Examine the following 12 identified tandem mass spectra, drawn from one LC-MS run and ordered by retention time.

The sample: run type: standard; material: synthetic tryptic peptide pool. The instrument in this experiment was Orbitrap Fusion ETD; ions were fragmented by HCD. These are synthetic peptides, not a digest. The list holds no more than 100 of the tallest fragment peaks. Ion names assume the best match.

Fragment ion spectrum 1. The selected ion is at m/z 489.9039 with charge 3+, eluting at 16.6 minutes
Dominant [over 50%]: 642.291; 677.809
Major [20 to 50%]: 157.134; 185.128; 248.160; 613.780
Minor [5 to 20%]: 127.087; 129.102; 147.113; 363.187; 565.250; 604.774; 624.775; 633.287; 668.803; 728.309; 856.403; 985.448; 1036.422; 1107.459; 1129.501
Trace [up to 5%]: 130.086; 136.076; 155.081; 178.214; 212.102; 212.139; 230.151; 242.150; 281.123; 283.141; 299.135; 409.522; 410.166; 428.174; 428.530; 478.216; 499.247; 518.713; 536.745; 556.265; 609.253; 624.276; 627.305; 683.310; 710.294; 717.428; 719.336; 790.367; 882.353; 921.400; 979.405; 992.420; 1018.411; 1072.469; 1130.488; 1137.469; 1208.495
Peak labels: 147.11 y(1), 248.16 y(2), 363.19 y(3), 478.22 y(4), 565.25 y(5), 728.31 y(6), 856.40 y(7), 985.45 y(8), 1072.47 y(9), 536.75 y(9)²⁺, 1129.50 y(10), 613.78 y(11)²⁺, 409.52 y(11)³⁺, 642.29 y(12)²⁺, 428.53 y(12)³⁺, 677.81 y(13)²⁺, 185.13 b(2), 242.15 b(3), 129.10 y(1)-H2O, 130.09 y(1)-NH3, 230.15 y(2)-H2O, 710.29 y(6)-H2O, 604.77 y(11)-H2O²⁺, 633.29 y(12)-H2O²⁺, 668.80 y(13)-H2O²⁺, 157.13 a(2), 127.09 int. GP-CO, 155.08 int. GP, 212.10 int. GPG, 283.14 int. AGPG, 299.14 int. GPGS, 499.25 int. PGSEK, 136.08 Imm-Y, 1130.49 y(10) M+1
Match: LAGPGSEKYSDDTK
Probability: 0.99
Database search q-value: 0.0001
Measured neutral mass: 1466.690 Da

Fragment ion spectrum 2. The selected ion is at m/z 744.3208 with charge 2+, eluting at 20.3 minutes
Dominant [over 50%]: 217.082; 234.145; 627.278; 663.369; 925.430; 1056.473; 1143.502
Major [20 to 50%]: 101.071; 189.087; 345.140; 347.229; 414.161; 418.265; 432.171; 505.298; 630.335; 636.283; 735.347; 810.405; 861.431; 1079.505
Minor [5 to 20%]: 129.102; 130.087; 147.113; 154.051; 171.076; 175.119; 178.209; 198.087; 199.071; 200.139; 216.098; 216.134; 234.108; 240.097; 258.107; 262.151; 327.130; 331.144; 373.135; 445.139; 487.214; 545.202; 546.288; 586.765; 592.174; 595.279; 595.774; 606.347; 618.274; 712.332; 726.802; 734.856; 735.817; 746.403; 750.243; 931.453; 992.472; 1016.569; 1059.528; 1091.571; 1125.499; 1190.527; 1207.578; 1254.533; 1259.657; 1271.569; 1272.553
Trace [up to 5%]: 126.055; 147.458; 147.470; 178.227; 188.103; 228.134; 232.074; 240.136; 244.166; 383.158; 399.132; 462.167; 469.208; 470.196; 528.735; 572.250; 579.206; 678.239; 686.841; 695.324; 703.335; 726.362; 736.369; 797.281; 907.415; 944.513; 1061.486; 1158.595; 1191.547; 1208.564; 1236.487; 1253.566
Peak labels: 147.11 y(1), 234.15 y(2), 347.23 y(3), 418.27 y(4), 505.30 y(5), 606.35 y(6), 663.37 y(7), 810.41 y(8), 925.43 y(9), 1056.47 y(10), 528.74 y(10)²⁺, 1143.50 y(11), 572.25 y(11)²⁺, 1271.57 y(12), 636.28 y(12)²⁺, 217.08 b(2), 345.14 b(3), 432.17 b(4), 678.24 b(6), 129.10 y(1)-H2O, 130.09 y(1)-NH3, 216.13 y(2)-H2O, 746.40 y(8)-CH4SO, 861.43 y(9)-CH4SO, 907.42 y(9)-H2O, 992.47 y(10)-CH4SO, 1079.51 y(11)-CH4SO, 1125.50 y(11)-H2O, 1207.58 y(12)-CH4SO, 627.28 y(12)-H2O²⁺, 199.07 b(2)-H2O, 327.13 b(3)-H2O, 414.16 b(4)-H2O, 545.20 b(5)-H2O, 1236.49 b(12)-H2O, 189.09 a(2), 712.33 precursor-CH4SO²⁺, 188.10 int. QS-CO, 198.09 int. QS-H2O, 216.10 int. QS, 240.10 int. EQ-H2O, 258.11 int. EQ, 462.17 int. QSMD, 101.07 Imm-Q, 1208.56 y(12)-CH4SO M+1, 1272.55 y(12) M+1
Match: SEQSMDM[+15.9949]GTSALSK
Probability: 0.99
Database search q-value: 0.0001
Measured neutral mass: 1486.627 Da

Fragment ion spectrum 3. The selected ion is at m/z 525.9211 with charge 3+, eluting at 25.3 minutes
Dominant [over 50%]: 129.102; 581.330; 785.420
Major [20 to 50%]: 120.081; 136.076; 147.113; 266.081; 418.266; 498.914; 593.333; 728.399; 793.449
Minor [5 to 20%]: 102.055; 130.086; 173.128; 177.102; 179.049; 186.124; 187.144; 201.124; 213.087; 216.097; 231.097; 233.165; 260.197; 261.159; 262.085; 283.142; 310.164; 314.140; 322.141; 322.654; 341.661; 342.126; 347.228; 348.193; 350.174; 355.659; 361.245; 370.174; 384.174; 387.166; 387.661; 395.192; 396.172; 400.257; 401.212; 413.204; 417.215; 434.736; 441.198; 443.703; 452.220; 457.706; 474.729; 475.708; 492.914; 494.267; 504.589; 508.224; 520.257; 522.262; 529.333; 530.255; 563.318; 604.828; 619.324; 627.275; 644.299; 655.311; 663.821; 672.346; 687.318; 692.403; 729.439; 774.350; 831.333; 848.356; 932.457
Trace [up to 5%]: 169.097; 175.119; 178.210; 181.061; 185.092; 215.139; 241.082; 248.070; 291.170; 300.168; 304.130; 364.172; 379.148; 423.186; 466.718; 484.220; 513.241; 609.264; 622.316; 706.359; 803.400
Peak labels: 147.11 y(1), 260.20 y(2), 361.25 y(3), 418.27 y(4), 581.33 y(5), 291.17 y(5)²⁺, 728.40 y(6), 785.42 y(7), 932.46 y(8), 186.12 b(2), 300.17 b(3), 401.21 b(4), 530.26 b(5), 644.30 b(6), 322.65 b(6)²⁺, 396.17 b(7)²⁺, 848.36 b(8), 129.10 y(1)-H2O, 130.09 y(1)-NH3, 400.26 y(4)-H2O, 201.12 y(4)-NH3²⁺, 563.32 y(5)-H2O, 169.10 b(2)-NH3, 283.14 b(3)-NH3, 627.28 b(6)-NH3, 314.14 b(6)-NH3²⁺, 387.17 b(7)-H2O²⁺, 387.66 b(7)-NH3²⁺, 831.33 b(8)-NH3, 504.59 precursor-CH4SO³⁺, 187.14 int. TL-CO, 213.09 int. TE-H2O, 215.14 int. TL, 216.10 int. NT, 231.10 int. TE, 262.09 int. NM[+15.9949], 304.13 int. YGT-H2O, 322.14 int. YGT, 102.06 Imm-E, 120.08 Imm-F, 136.08 Imm-Y
Match: GKNTENM[+15.9949]GFYGTLK
Probability: 0.99
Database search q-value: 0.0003
Measured neutral mass: 1574.741 Da

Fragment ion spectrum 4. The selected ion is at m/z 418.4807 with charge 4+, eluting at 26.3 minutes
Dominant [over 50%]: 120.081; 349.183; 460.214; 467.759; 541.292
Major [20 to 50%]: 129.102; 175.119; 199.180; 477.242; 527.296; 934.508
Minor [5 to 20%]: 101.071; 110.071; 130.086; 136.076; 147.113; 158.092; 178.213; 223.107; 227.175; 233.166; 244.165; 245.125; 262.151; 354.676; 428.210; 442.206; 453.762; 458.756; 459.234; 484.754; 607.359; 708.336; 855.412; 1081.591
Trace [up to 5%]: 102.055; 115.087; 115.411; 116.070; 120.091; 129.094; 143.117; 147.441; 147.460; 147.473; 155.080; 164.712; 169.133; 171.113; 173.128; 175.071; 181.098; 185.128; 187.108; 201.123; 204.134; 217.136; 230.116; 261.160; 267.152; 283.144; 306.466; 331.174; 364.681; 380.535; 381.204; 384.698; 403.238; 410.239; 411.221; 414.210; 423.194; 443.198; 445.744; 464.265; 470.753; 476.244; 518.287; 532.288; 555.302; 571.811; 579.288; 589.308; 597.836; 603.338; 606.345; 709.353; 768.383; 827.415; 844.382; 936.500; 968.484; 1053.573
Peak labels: 175.12 y(1), 262.15 y(2), 349.18 y(3), 477.24 y(4), 227.18 b(2), 403.24 b(7)²⁺, 934.51 b(8), 467.76 b(8)²⁺, 1081.59 b(9), 541.29 b(9)²⁺, 597.84 b(10)²⁺, 158.09 y(1)-NH3, 245.13 y(2)-NH3, 331.17 y(3)-H2O, 459.23 y(4)-H2O, 460.21 y(4)-NH3, 230.12 y(4)-H2O²⁺, 458.76 b(8)-H2O²⁺, 532.29 b(9)-H2O²⁺, 199.18 a(2), 1053.57 a(9), 173.13 int. LS-CO, 175.07 int. SS, 201.12 int. LS, 233.17 int. FL-CO, 261.16 int. FL, 381.20 int. SHR, 476.24 int. FLQS, 101.07 Imm-Q, 102.06 Imm-E, 110.07 Imm-H, 120.08 Imm-F
Match: LLSHRPTEFLQSSR
Probability: 0.99
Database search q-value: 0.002
Measured neutral mass: 1669.894 Da

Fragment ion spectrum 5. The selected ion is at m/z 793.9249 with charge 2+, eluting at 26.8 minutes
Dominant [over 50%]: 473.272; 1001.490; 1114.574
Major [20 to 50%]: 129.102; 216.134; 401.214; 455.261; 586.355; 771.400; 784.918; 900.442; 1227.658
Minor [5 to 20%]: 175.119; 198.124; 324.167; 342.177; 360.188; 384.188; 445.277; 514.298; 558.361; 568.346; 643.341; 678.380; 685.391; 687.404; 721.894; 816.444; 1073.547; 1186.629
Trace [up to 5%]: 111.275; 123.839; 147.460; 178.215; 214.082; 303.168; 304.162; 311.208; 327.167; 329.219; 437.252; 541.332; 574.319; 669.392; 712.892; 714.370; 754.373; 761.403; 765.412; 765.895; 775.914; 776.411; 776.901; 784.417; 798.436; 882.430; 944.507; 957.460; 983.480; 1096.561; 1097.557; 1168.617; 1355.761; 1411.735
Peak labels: 175.12 y(1), 304.16 y(2), 401.21 y(3), 514.30 y(4), 643.34 y(5), 771.40 y(6), 900.44 y(7), 1001.49 y(8), 1114.57 y(9), 1227.66 y(10), 1355.76 y(11), 678.38 y(11)²⁺, 721.89 y(12)²⁺, 765.41 y(13)²⁺, 360.19 b(4), 473.27 b(5), 586.36 b(6), 687.40 b(7), 816.44 b(8), 944.51 b(9), 1073.55 b(10), 1186.63 b(11), 384.19 y(3)-NH3, 754.37 y(6)-NH3, 882.43 y(7)-H2O, 983.48 y(8)-H2O, 1096.56 y(9)-H2O, 1097.56 y(9)-NH3, 712.89 y(12)-H2O²⁺, 214.08 b(3)-H2O, 342.18 b(4)-H2O, 455.26 b(5)-H2O, 568.35 b(6)-H2O, 669.39 b(7)-H2O, 798.44 b(8)-H2O, 1168.62 b(11)-H2O, 445.28 a(5), 558.36 a(6), 784.92 precursor-H2O²⁺, 198.12 int. SK-H2O, 216.13 int. SK, 303.17 int. SSK, 311.21 int. SKL-H2O, 329.22 int. SKL
Match: GSSKLITEQELPER
Probability: 0.99
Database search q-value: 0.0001
Measured neutral mass: 1585.835 Da

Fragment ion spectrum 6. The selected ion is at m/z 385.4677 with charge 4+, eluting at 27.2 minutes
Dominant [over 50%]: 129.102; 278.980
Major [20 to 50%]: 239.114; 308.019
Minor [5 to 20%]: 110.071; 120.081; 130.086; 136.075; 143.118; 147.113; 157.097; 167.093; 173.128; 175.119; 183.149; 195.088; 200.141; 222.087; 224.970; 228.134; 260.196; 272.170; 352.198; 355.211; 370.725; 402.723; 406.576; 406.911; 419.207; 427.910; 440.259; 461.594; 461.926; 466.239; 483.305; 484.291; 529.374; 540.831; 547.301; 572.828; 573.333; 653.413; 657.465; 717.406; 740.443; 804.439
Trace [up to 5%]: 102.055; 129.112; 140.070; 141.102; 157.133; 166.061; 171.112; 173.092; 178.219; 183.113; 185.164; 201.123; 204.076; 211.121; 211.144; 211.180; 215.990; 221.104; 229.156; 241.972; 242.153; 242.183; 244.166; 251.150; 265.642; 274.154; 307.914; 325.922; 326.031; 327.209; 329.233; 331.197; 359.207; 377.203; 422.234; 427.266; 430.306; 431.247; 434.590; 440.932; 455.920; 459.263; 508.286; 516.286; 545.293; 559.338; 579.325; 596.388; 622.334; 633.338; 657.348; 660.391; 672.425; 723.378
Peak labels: 175.12 y(1), 272.17 y(2), 419.21 y(3), 547.30 y(4), 274.15 y(4)²⁺, 660.39 y(5), 717.41 y(6), 359.21 y(6)²⁺, 804.44 y(7), 402.72 y(7)²⁺, 459.26 y(8)²⁺, 516.29 y(9)²⁺, 572.83 y(10)²⁺, 427.91 y(11)³⁺, 461.59 y(12)³⁺, 157.10 b(2), 508.29 b(5), 622.33 b(6), 355.21 y(3)-CH4SO, 483.31 y(4)-CH4SO, 242.15 y(4)-CH4SO²⁺, 265.64 y(4)-NH3²⁺, 596.39 y(5)-CH4SO, 653.41 y(6)-CH4SO, 327.21 y(6)-CH4SO²⁺, 740.44 y(7)-CH4SO, 370.73 y(7)-CH4SO²⁺, 427.27 y(8)-CH4SO²⁺, 484.29 y(9)-CH4SO²⁺, 540.83 y(10)-CH4SO²⁺, 129.10 a(2), 352.20 int. THL, 466.24 int. THLN, 110.07 Imm-H, 129.11 Imm-R, 461.93 y(12)³⁺ M+1, 573.33 y(10)²⁺ M+1
Match: GVTHLNISGLKM[+15.9949]PR
Probability: 0.99
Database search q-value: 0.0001
Measured neutral mass: 1537.842 Da

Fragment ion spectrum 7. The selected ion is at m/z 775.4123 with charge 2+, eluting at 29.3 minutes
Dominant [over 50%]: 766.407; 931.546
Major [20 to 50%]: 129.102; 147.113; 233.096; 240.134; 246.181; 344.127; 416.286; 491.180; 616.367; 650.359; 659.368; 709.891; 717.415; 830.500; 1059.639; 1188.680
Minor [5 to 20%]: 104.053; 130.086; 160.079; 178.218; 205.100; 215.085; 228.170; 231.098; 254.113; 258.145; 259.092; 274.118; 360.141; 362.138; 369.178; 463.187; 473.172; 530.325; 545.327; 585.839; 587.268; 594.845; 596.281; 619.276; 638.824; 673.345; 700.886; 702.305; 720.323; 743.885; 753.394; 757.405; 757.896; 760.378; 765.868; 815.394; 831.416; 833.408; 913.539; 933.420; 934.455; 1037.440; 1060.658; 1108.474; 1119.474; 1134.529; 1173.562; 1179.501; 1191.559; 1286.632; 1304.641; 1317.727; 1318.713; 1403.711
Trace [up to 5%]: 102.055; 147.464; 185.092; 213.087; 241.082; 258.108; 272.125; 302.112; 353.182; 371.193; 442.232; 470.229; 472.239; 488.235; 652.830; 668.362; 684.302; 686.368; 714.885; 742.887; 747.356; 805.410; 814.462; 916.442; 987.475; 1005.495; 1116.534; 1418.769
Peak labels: 147.11 y(1), 246.18 y(2), 416.29 y(4), 545.33 y(5), 616.37 y(6), 717.42 y(7), 830.50 y(8), 931.55 y(9), 1059.64 y(10), 530.33 y(10)²⁺, 1188.68 y(11), 594.85 y(11)²⁺, 1317.73 y(12), 659.37 y(12)²⁺, 1418.77 y(13), 709.89 y(13)²⁺, 233.10 b(2), 362.14 b(3), 491.18 b(4), 619.28 b(5), 720.32 b(6), 833.41 b(7), 934.46 b(8), 1005.50 b(9), 1134.53 b(10), 1191.56 b(11), 596.28 b(11)²⁺, 1304.64 b(12), 652.83 b(12)²⁺, 1403.71 b(13), 129.10 y(1)-H2O, 130.09 y(1)-NH3, 228.17 y(2)-H2O, 913.54 y(9)-H2O, 585.84 y(11)-H2O²⁺, 650.36 y(12)-H2O²⁺, 700.89 y(13)-H2O²⁺, 215.09 b(2)-H2O, 344.13 b(3)-H2O, 473.17 b(4)-H2O, 815.39 b(7)-H2O, 916.44 b(8)-H2O, 987.48 b(9)-H2O, 1116.53 b(10)-H2O, 1286.63 b(12)-H2O, 205.10 a(2), 463.19 a(4), 805.41 a(7), 766.41 precursor-H2O²⁺, 213.09 int. TE-H2O, 231.10 int. TE, 240.13 int. EK-H2O, 241.08 int. EE-H2O, 258.11 int. AEG, 258.15 int. EK, 259.09 int. EE, 360.14 int. TEE, 371.19 int. AEGL, 488.24 int. TEEK, 102.06 Imm-E, 104.05 Imm-M, 1060.66 y(10) M+1, 1318.71 y(12) M+1
Match: MTEEKTLTAEGLVK
Probability: 0.99
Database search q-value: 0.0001
Measured neutral mass: 1548.810 Da

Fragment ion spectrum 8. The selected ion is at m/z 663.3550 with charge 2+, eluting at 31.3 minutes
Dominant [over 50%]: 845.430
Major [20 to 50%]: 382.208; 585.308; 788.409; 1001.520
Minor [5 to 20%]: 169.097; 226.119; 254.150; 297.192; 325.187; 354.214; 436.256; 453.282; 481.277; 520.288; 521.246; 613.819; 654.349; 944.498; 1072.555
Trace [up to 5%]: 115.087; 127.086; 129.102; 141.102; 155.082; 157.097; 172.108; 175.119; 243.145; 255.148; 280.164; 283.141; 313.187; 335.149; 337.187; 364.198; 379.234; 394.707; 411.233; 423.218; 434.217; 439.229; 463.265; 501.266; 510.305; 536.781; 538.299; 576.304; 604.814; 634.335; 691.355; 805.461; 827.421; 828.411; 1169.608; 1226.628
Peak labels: 175.12 y(1), 335.15 y(2), 434.22 y(3), 521.25 y(4), 634.34 y(5), 691.36 y(6), 788.41 y(7), 394.71 y(7)²⁺, 845.43 y(8), 423.22 y(8)²⁺, 944.50 y(9), 1001.52 y(10), 501.27 y(10)²⁺, 1072.56 y(11), 536.78 y(11)²⁺, 1169.61 y(12), 585.31 y(12)²⁺, 1226.63 y(13), 613.82 y(13)²⁺, 157.10 b(2), 254.15 b(3), 325.19 b(4), 382.21 b(5), 481.28 b(6), 538.30 b(7), 805.46 b(10), 827.42 y(8)-H2O, 576.30 y(12)-H2O²⁺, 604.81 y(13)-H2O²⁺, 364.20 b(5)-H2O, 463.27 b(6)-H2O, 520.29 b(7)-H2O, 129.10 a(2), 297.19 a(4), 354.21 a(5), 453.28 a(6), 510.31 a(7), 654.35 precursor-H2O²⁺, 127.09 int. GP-CO, 141.10 int. PA-CO, 155.08 int. GP, 169.10 int. PA, 226.12 int. GPA, 283.14 int. GPAG, 255.15 b(3) M+1
Match: VGPAGVGPGLSVC[+57.0215]R
Probability: 0.99
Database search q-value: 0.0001
Measured neutral mass: 1324.695 Da

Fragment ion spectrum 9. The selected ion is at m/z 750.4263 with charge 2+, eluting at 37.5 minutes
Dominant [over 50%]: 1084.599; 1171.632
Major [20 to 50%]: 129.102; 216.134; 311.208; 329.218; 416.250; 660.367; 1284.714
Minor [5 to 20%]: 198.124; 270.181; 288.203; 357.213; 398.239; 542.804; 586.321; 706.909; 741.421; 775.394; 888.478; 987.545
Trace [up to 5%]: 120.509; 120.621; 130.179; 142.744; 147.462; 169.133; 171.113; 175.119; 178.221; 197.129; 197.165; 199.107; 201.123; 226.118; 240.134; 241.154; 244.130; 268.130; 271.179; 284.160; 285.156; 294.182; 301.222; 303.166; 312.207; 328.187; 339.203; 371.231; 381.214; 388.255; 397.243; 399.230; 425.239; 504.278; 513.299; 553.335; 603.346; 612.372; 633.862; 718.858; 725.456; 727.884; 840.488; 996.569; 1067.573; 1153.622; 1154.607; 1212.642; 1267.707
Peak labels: 175.12 y(1), 288.20 y(2), 504.28 y(4), 603.35 y(5), 660.37 y(6), 775.39 y(7), 888.48 y(8), 987.55 y(9), 1084.60 y(10), 542.80 y(10)²⁺, 1171.63 y(11), 586.32 y(11)²⁺, 1284.71 y(12), 706.91 y(13)²⁺, 216.13 b(2), 329.22 b(3), 416.25 b(4), 513.30 b(5), 612.37 b(6), 725.46 b(7), 840.49 b(8), 996.57 b(10), 1212.64 b(12), 271.18 y(2)-NH3, 399.23 y(3)-H2O, 1067.57 y(10)-NH3, 1153.62 y(11)-H2O, 1154.61 y(11)-NH3, 633.86 y(12)-H2O²⁺, 198.12 b(2)-H2O, 199.11 b(2)-NH3, 311.21 b(3)-H2O, 398.24 b(4)-H2O, 301.22 a(3), 388.26 a(4), 741.42 precursor-H2O²⁺, 169.13 int. PV-CO, 197.13 int. PV, 201.12 int. LS, 226.12 int. GVS-H2O, 244.13 int. GVS, 284.16 int. SPV, 328.19 int. VLD, 397.24 int. LSPV, 425.24 int. PVLD, 312.21 b(3)-H2O M+1
Match: SKLSPVLDGVSELR
Probability: 0.99
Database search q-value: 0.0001
Measured neutral mass: 1498.838 Da

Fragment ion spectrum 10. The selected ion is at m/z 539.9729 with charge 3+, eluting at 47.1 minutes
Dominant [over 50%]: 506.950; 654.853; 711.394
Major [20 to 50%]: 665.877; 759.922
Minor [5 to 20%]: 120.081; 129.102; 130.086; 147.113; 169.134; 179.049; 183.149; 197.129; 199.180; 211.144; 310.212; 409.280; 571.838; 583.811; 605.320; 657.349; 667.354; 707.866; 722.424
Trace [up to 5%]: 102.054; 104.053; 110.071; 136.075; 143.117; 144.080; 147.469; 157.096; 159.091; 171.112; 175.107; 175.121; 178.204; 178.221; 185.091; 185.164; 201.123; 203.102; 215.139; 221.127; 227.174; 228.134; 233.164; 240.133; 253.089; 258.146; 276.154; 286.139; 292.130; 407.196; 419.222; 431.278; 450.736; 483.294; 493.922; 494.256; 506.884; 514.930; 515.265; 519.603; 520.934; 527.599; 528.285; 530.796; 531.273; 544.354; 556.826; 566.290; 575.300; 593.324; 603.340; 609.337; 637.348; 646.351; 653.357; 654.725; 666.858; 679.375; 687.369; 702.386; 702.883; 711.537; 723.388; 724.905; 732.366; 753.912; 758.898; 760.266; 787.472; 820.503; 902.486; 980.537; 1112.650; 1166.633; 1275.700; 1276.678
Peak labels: 147.11 y(1), 276.15 y(2), 407.20 y(3), 605.32 y(10)²⁺, 654.85 y(11)²⁺, 711.39 y(12)²⁺, 759.92 y(13)²⁺, 506.95 y(13)³⁺, 197.13 b(2), 310.21 b(3), 409.28 b(4), 129.10 y(1)-H2O, 130.09 y(1)-NH3, 258.15 y(2)-H2O, 702.39 y(12)-H2O²⁺, 702.88 y(12)-NH3²⁺, 169.13 a(2), 183.15 int. PL-CO, 211.14 int. PL, 102.05 Imm-E, 104.05 Imm-M, 120.08 Imm-F
Match: VPLVVRLEGTFMEK
Probability: 0.99
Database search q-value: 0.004
Measured neutral mass: 1616.897 Da

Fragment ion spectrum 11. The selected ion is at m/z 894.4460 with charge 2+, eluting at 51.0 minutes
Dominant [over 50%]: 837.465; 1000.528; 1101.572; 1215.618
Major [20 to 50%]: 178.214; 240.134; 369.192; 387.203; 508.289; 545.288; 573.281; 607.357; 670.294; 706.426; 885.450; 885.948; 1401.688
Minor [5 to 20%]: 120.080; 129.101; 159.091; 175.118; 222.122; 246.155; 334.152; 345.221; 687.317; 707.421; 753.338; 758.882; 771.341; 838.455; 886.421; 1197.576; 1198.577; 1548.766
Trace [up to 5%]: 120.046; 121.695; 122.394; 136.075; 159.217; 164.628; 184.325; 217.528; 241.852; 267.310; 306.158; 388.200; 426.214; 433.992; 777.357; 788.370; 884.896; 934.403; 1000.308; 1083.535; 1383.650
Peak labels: 175.12 y(1), 246.16 y(2), 345.22 y(3), 508.29 y(4), 607.36 y(5), 706.43 y(6), 837.47 y(7), 1000.53 y(8), 1101.57 y(9), 1215.62 y(10), 1401.69 y(11), 1548.77 y(12), 240.13 b(2), 387.20 b(3), 573.28 b(4), 687.32 b(5), 788.37 b(6), 1198.58 y(10)-NH3, 222.12 b(2)-H2O, 369.19 b(3)-H2O, 670.29 b(5)-NH3, 771.34 b(6)-NH3, 934.40 b(7)-NH3, 545.29 a(4), 885.45 precursor-H2O²⁺, 885.95 precursor-NH3²⁺, 306.16 int. FW-CO, 334.15 int. FW, 120.08 Imm-F, 136.08 Imm-Y, 159.09 Imm-W, 388.20 b(3) M+1, 707.42 y(6) M+1, 838.46 y(7) M+1
Match: [-17.0265]-QKFWNTYMVVYVAR
Probability: 0.90
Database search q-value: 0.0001
Measured neutral mass: 1786.877 Da

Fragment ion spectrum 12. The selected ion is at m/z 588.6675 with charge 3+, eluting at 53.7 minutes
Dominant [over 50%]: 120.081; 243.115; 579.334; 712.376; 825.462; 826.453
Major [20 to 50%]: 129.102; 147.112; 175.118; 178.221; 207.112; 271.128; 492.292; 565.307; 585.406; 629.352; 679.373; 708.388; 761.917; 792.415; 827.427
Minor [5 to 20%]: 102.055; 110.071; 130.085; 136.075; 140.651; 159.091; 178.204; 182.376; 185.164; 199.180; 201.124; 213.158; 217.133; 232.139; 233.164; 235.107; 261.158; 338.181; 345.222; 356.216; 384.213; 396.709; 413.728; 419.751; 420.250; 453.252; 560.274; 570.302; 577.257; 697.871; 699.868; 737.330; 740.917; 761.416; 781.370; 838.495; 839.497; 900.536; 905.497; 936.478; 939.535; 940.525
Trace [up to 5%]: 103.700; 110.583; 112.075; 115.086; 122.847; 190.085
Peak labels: 175.12 y(1), 338.18 y(2), 565.31 y(4), 712.38 y(5), 825.46 y(6), 679.37 b(6), 826.45 b(7), 413.73 b(7)²⁺, 939.54 b(8), 102.06 Imm-E, 120.08 Imm-F, 136.08 Imm-Y, 940.53 b(8) M+1
Match: KEIPPNFLLFNLYR
Probability: 0.99
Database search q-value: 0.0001
Measured neutral mass: 1762.981 Da